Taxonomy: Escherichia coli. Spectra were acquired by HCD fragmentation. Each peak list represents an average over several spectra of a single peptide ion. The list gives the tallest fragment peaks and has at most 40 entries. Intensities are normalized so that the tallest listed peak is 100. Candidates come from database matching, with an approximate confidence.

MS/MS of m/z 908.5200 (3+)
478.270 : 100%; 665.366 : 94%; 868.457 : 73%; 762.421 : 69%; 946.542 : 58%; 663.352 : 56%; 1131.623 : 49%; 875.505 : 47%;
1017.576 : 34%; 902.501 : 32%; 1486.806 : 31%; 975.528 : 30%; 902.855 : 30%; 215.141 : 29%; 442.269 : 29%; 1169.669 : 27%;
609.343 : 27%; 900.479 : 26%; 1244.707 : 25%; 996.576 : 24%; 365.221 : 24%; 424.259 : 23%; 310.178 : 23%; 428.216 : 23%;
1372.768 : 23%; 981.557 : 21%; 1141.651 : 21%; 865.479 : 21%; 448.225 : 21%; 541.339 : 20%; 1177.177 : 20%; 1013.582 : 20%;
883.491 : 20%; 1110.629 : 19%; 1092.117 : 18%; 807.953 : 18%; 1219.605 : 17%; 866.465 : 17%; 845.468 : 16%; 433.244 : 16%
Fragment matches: 215.141 a2 | 310.178 y2 | 424.259 b4-H2O | 433.244 b8-H2O++ | 442.269 b4 | 478.270 y4 | 541.339 b5 | 663.352 y6 | 762.421 y7 | 807.953 y16++ | 865.479 b8-H2O | 866.465 b8-NH3 | 875.505 y8 | 883.491 b8 | 902.855 precursor-NH3+++ | 946.542 y9 | 996.576 b9 | 1017.576 y10 | 1092.117 y21++ | 1131.623 y11 | 1141.651 y22++ | 1177.177 y23++ | 1244.707 y12 | 1372.768 y14 | 1486.806 y15
Possible peptides:
1. ELKAVQDVILKNGALNAAIVGQPAYK (99%)
Molecular formula: C123H207N33O36 | Intensity explained: 64% | Backbone bonds with an ion: 17 of 25 | Organism: Escherichia coli | Stretches of unproven order: E1-K3, Q6-V8, G13-A14, G21-Q22, P23-A24, Y25-K26